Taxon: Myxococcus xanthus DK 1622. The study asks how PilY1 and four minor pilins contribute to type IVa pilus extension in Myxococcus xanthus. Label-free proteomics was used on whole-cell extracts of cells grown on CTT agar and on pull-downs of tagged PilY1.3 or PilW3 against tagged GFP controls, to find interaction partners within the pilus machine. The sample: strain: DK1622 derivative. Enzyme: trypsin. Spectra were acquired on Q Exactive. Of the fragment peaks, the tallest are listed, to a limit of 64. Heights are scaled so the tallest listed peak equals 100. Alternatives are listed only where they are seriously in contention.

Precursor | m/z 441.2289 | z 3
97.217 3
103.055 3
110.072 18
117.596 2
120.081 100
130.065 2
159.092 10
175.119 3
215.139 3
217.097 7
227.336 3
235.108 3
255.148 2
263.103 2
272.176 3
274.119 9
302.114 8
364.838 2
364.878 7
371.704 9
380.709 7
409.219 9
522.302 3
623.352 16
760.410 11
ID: FDWLHTLFSR
Assignment confidence: 99%
Formula: C64H88N16O15; Intensity explained: 86%; Protein match: Cell shape-determining protein MreB (mreB, A0A7Y4M679); Protein positions: 2-11; Species: Myxococcus xanthus; Measured neutral mass: 1320.665 Da; Order not shown by the fragments: F1-D2, W3-L4, F8-S9
Peak identities:
97.217 3 unassigned
103.055 3 unassigned
110.072 18 immonium H
117.596 2 unassigned
120.081 100 immonium F
130.065 2 unassigned
159.092 10 immonium W
175.119 3 y(1)
215.139 3 TL internal
217.097 7 unassigned
227.336 3 unassigned
235.108 3 a(2)
255.148 2 unassigned
263.103 2 b(2)
272.176 3 unassigned
274.119 9 DW-CO internal
302.114 8 DW internal
364.838 2 unassigned
364.878 7 unassigned
371.704 9 y(6)-H2O^2
380.709 7 y(6)^2
409.219 9 y(3)
522.302 3 y(4)
623.352 16 y(5)
760.410 11 y(6)